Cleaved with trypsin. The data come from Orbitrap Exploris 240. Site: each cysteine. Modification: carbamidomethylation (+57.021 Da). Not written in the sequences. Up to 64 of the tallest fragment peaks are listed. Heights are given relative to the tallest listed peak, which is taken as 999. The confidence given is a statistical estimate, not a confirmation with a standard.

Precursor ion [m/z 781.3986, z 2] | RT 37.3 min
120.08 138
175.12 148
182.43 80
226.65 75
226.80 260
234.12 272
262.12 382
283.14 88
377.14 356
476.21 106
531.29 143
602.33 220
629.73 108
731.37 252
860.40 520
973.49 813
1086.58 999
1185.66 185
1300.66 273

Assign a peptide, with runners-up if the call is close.
NFDVLIEEAGLADR [confident]

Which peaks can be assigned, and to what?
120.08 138 imm F
175.12 148 y1
182.43 80 ?
226.65 75 ?
226.80 260 ?
234.12 272 a2
262.12 382 b2
283.14 88 ?
377.14 356 b3
476.21 106 b4
531.29 143 y5
602.33 220 y6
629.73 108 ?
731.37 252 y7
860.40 520 y8
973.49 813 y9
1086.58 999 y10
1185.66 185 y11
1300.66 273 y12

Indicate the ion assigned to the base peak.
The signal at m/z 1086.58 corresponds to y10, namely the last 10 residues (LIEEAGLADR), charge 1+.

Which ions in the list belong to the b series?
b2, b3 and b4.

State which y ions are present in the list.
y1, y5, y6, y7, y8, y9, y10, y11 and y12.

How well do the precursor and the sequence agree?
Taking 781.3965 as the calculated m/z, the error equals +2.7 ppm.